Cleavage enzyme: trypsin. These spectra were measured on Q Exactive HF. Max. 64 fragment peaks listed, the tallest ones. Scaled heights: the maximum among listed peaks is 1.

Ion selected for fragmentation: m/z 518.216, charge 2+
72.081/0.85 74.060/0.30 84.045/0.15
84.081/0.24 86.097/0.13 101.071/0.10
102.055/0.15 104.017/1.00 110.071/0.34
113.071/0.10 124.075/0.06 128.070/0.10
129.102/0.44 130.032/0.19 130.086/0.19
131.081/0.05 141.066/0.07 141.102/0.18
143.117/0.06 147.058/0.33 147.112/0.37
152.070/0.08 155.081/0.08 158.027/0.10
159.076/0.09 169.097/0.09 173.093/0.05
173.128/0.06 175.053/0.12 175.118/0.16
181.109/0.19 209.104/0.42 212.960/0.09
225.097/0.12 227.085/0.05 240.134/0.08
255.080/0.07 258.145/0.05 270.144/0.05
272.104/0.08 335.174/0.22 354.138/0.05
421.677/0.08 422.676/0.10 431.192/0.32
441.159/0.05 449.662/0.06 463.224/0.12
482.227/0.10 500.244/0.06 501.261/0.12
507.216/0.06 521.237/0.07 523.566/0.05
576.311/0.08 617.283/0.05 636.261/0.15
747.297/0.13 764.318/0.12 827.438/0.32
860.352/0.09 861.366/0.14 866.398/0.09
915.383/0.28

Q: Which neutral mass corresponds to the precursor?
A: Take the m/z, subtract 1.00728, multiply what remains by 2, and you get 1034.417 Da.

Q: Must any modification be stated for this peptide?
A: Yes. Modification entry: propionamide on C1.

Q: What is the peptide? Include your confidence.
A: C[Propionamide]PQDADGMK, probability 0.99

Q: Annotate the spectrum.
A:
84.05: imm. Q-NH3
84.08: imm. K-NH3
101.07: imm. Q
129.10: y1-H2O
130.09: y1-NH3
147.06: a1
147.11: y1
272.10: b2
335.17: y3
422.68: y8-NH3²⁺
431.19: y8²⁺
521.24: y5
636.26: y6
747.30: y7-NH3
764.32: y7
861.37: y8

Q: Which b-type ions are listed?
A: b2.